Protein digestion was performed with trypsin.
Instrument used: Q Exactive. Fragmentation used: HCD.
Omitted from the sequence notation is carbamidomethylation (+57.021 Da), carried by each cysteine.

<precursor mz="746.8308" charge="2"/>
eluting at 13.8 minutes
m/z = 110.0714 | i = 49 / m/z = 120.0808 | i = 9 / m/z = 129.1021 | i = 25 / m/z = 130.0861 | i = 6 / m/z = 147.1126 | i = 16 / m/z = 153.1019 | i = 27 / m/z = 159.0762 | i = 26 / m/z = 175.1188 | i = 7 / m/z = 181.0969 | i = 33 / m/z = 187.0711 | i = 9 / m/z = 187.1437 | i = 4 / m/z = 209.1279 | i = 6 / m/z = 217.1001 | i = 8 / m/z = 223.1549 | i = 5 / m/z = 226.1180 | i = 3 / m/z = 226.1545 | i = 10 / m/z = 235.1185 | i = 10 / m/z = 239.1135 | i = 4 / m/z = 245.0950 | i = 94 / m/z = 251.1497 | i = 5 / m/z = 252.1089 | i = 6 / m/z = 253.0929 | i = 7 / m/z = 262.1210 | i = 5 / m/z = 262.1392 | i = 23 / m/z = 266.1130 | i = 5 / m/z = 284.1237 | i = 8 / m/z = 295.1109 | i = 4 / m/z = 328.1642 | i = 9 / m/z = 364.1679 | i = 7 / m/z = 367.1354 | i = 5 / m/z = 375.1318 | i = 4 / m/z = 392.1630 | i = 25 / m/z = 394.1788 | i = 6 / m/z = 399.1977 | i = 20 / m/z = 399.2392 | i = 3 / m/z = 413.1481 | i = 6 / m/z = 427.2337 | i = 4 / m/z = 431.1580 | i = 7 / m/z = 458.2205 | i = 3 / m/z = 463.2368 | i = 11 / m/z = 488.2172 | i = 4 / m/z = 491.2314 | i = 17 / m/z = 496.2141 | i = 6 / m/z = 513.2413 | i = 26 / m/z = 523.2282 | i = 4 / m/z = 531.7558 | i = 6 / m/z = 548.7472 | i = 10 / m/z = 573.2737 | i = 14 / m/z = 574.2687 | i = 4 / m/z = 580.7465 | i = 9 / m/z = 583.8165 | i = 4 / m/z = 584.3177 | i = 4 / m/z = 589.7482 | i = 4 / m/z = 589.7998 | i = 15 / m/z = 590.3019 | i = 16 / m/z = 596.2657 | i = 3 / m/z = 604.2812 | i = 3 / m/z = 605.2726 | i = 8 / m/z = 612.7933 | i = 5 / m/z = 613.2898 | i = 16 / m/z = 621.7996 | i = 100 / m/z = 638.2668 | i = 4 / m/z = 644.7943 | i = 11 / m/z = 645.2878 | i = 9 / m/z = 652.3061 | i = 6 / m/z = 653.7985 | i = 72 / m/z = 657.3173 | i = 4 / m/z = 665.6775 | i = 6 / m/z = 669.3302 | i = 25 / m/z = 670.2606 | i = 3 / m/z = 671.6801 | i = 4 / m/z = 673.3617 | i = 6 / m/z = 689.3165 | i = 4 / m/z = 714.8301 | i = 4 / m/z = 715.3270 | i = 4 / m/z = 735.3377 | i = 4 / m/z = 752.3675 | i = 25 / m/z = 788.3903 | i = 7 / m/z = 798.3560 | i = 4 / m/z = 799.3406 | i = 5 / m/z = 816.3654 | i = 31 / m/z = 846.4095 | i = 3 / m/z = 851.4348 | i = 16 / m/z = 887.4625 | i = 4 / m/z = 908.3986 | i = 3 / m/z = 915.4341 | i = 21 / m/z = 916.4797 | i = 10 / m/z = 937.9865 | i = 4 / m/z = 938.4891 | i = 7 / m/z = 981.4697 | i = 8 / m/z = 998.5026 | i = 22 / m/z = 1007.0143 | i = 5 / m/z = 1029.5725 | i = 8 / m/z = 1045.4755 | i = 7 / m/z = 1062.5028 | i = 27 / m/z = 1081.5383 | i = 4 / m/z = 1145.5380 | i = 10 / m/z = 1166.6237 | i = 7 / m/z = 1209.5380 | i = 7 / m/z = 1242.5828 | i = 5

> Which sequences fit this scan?
DAPM(ox)FVM(ox)GVNHDK
Confidence in the match: 99%

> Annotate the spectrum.
621.80 -> y11-CH4SO++, 653.80 -> y11++, 110.07 -> imm(H), 816.37 -> y7, 1062.50 -> y9, 513.24 -> y4, 159.08 -> a2, 669.33 -> y6, 129.10 -> y1-H2O, 752.37 -> y7-CH4SO, 392.16 -> int. PM(ox)F, 262.14 -> y2, 998.50 -> y9-CH4SO, 915.43 -> y8, 399.20 -> y3, 491.23 -> int. PM(ox)FV, 851.43 -> y8-CH4SO, 147.11 -> y1, 573.27 -> y10-CH4SO++, 644.79 -> y11-H2O++, 1145.54 -> y10-CH4SO, 645.29 -> y11-NH3++, 187.07 -> b2, 120.08 -> imm(F), 284.12 -> b3, 605.27 -> y10++, 431.16 -> b4, 1045.48 -> y9-NH3, 1209.54 -> y10, 531.76 -> y9++, 130.09 -> y1-NH3, 496.21 -> y4-NH3, 413.15 -> b4-H2O, 652.31 -> y6-NH3, 394.18 -> int. M(ox)FV, 367.14 -> int. NHD, 799.34 -> y7-NH3, 266.11 -> b3-H2O, 715.33 -> precursor-CH4SO++ 13C, 657.32 -> y12-CH4SO++, 689.32 -> y12++, 714.83 -> precursor-CH4SO++, 638.27 -> int. PM(ox)FVM(ox), 798.36 -> y7-H2O, 596.27 -> y10-H2O++, 458.22 -> y8++

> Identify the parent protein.
Glyceraldehyde-3-phosphate dehydrogenase (Cthe_0137, A3DBP9, Acetivibrio thermocellus), residues 126 to 138; the same sequence is also encoded elsewhere (other genes: 1).

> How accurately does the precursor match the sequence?
Computed m/z 746.8316, giving -1.1 ppm error.

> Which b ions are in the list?
b2, b3 and b4.

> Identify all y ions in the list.
y1, y2, y3, y4, y6, y7, y8, y9, y10, y11 and y12.